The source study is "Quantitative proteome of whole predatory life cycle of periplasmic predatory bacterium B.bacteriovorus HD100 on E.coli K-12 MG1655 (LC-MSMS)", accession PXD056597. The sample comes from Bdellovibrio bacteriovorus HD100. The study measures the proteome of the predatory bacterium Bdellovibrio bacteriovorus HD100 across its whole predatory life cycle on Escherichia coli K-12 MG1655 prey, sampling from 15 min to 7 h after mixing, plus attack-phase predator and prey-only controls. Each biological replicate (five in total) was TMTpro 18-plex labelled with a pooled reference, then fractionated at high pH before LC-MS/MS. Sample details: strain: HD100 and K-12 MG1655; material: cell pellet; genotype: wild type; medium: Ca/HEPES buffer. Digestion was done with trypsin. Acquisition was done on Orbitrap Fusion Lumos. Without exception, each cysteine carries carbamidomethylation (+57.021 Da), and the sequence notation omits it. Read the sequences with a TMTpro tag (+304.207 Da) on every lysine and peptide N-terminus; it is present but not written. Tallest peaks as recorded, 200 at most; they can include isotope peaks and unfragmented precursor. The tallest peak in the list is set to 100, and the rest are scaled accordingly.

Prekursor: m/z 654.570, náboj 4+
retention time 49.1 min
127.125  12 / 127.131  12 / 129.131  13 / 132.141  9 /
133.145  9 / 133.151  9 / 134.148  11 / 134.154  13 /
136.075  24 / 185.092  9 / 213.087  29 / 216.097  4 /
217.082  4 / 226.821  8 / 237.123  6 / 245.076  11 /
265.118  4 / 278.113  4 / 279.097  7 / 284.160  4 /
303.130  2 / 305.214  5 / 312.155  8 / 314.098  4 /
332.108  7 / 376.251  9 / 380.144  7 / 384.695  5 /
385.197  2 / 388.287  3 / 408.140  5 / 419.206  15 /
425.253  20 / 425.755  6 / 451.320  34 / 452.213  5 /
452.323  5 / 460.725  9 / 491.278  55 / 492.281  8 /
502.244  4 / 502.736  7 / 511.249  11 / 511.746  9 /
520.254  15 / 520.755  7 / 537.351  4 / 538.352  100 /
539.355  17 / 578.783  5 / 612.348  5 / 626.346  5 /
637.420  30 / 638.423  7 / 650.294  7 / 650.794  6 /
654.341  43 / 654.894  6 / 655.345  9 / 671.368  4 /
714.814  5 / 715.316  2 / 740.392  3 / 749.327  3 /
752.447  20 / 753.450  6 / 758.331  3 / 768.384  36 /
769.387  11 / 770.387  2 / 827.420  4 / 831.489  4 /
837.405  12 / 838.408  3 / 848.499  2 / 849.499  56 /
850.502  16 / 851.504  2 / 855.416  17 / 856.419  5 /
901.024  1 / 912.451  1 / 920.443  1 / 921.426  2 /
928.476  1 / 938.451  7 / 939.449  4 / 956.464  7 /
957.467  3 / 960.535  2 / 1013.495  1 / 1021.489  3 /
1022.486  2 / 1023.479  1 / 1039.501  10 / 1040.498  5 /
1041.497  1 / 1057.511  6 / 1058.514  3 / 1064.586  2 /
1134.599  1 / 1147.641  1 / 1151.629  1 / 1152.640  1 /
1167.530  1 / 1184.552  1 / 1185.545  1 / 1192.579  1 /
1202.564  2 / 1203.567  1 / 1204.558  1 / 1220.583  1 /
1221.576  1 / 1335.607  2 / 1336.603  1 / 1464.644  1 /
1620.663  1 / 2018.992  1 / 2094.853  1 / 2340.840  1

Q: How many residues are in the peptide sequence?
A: Number of residues: 18.

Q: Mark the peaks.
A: 451.320 is y1 +K, 538.352 is y2 +S, 637.420 is y3 +V, 752.447 is y4 +D, 849.499 is y5 +P, 425.253 is y5²⁺, 1064.586 is y7 +SQ, 1151.629 is y8 +S, 376.251 is b1 +A, 491.278 is b2 +D, 768.384 is b4 +YN, 855.416 is b5 +S, 956.464 is b6 +T, 1057.511 is b7 +T, 1220.583 is b8 +Y, 1335.607 is b9 +D, 1464.644 is b10 +E, 831.489 is y5-H2O, 960.535 is y6-NH3, 1134.599 is y8-NH3, 837.405 is b5-H2O, 938.451 is b6-H2O, 1039.501 is b7-H2O, 1202.564 is b8-H2O, 626.346 is a3, 740.392 is a4, 827.420 is a5, 1192.579 is a8, 185.092 is internal PD-CO, 213.087 is internal PD, 216.097 is internal SQ, 217.082 is internal ES, 237.123 is internal TY-CO, 245.076 is internal DE, 265.118 is internal TY, 278.113 is internal YN, 279.097 is internal DY, 303.130 is internal NST, 312.155 is internal PDV, 314.098 is internal DES-H2O, 332.108 is internal DES, 380.144 is internal TYD, 408.140 is internal YDE, 136.075 is imm Y, 305.214 is cleaved tag, 127.125 is reporter ion, 127.131 is reporter ion, 129.131 is reporter ion, 132.141 is reporter ion, 133.145 is reporter ion, 133.151 is reporter ion, 134.148 is reporter ion, 134.154 is reporter ion, 425.755 is y5²⁺ M+1, 452.323 is y1 M+1, 492.281 is b2 M+1, 539.355 is y2 M+1, 638.423 is y3 M+1, 753.450 is y4 M+1, 769.387 is b4 M+1, 770.387 is b4 M+2, 838.408 is b5-H2O M+1, 850.502 is y5 M+1, 851.504 is y5 M+2, 856.419 is b5 M+1, 939.449 is b6-H2O M+1, 957.467 is b6 M+1, 1040.498 is b7-H2O M+1, 1041.497 is b7-H2O M+2, 1058.514 is b7 M+1, 1152.640 is y8 M+1, 1203.567 is b8-H2O M+1, 1221.576 is b8 M+1, 1336.603 is b9 M+1

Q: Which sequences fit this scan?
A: ADYNSTTYDESSQPDVSK, 99%

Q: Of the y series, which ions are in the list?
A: y1, y2, y3, y4, y5, y7 and y8.

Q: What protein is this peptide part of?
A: Porin (Bd0459, Q6MQK7), residues 29 to 46.